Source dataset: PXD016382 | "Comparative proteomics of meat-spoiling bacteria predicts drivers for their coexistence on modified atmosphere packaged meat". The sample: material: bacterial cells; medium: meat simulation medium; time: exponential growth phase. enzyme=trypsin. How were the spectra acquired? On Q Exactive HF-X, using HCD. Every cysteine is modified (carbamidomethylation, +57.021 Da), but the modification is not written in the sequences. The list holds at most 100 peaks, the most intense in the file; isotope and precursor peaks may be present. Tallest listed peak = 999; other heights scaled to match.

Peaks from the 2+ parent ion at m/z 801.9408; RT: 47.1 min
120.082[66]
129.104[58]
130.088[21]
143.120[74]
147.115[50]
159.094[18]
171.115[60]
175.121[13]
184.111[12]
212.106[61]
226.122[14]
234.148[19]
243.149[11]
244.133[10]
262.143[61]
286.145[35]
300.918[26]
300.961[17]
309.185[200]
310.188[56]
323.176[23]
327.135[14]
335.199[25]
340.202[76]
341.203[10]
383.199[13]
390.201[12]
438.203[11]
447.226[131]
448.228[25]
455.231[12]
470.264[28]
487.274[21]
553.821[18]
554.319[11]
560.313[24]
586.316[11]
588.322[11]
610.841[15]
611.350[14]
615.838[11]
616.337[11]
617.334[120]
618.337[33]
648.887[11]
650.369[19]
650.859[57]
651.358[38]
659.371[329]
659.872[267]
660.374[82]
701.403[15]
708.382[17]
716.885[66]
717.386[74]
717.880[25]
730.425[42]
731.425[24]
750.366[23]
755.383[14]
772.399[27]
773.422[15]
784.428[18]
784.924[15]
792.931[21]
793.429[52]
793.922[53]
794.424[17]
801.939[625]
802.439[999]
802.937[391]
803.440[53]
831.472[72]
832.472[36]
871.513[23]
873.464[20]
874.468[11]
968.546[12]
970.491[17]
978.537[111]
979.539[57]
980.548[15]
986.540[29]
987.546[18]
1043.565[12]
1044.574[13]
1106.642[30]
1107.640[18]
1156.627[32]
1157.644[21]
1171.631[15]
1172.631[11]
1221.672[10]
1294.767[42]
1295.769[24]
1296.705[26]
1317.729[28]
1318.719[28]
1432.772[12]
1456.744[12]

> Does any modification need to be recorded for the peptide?
The answer is no.

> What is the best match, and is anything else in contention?
GIDPNKFTIGIGQDK 99%

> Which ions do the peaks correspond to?
y1 (147.115); y2 (262.143); y3 (390.201); y4 (447.226); y5 (560.313); y6 (617.334); y7 (730.425); y8 (831.472); y9 (978.537); y10 (1106.642); y10^2 (553.821); y11^2 (610.841); y12 (1317.729); y12^2 (659.371); y13 (1432.772); y13^2 (716.885); y14^2 (773.422); b2 (171.115); b3 (286.145); b4 (383.199); b7 (772.399); b8 (873.464); b9 (986.540); b10 (1043.565); b14 (1456.744); y1-18 (129.104); y1-17 (130.088); y2-18 (244.133); y12-18^2 (650.369); y12-17^2 (650.859); y13-17^2 (708.382); b7-17 (755.383); b9-18 (968.546); a2 (143.120); precursor-18^2 (792.931); precursor-17^2 (793.429); precursor^2 (801.939); int. PN-28 (184.111); int. PN (212.106); int. NK (243.149); int. DPN (327.135); int. PNK (340.202); int. DPNK (455.231); int. PNKF (487.274); int. PNKFT (588.322); int. PNKFTI (701.403); imm F (120.082); int. PNK iso1 (341.203); y4 iso1 (448.228); y10^2 iso1 (554.319); y6 iso1 (618.337); y12-17^2 iso1 (651.358); y12^2 iso1 (659.872); y12^2 iso2 (660.374); y13^2 iso1 (717.386); y7 iso1 (731.425); precursor^2 iso1 (802.439); precursor^2 iso2 (802.937); precursor^2 iso3 (803.440); y8 iso1 (832.472); b8 iso1 (874.468); y9 iso1 (979.539); y9 iso2 (980.548); b9 iso1 (987.546); b10 iso1 (1044.574); y10 iso1 (1107.640)

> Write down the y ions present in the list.
y1, y2, y3, y4, y5, y6, y7, y8, y9, y10, y11, y12, y13 and y14.

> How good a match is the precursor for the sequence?
Using the theoretical m/z of 801.9279, one obtains an error of +16.0 ppm.